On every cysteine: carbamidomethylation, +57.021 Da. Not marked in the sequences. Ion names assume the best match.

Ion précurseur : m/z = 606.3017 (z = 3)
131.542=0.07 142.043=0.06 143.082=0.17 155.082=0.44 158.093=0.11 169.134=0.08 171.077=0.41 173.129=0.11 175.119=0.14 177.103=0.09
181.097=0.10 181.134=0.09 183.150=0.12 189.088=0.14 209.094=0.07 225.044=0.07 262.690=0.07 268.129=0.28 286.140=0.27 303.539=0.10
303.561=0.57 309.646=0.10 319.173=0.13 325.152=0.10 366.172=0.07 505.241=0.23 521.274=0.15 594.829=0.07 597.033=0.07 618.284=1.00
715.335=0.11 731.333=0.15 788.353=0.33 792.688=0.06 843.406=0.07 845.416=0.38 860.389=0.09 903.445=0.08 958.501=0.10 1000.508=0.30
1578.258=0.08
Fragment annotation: y1 at 175.119, y3 at 319.173, y5 at 505.241, y6 at 618.284, y6^2 at 309.646, y7 at 731.333, y7^2 at 366.172, y8 at 788.353, b2 at 155.082, b3 at 268.129, b4 at 325.152, b6 at 521.274, b10 at 845.416, b11 at 958.501, y1-17 at 158.093, int P[Oxidation]G-28 at 143.082, int P[Oxidation]G at 171.077
Peptide: GPP[Oxidation]GPVGPP[Oxidation]GLAGP[Oxidation]P[Oxidation]GESGR, 65% or none of these, 35%
Observed mass: 1815.883 Da

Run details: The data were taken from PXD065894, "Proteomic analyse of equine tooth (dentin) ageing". The analysed material came from Equus caballus. Protease for the digest: trypsin. The peptides were measured on Q Exactive HF.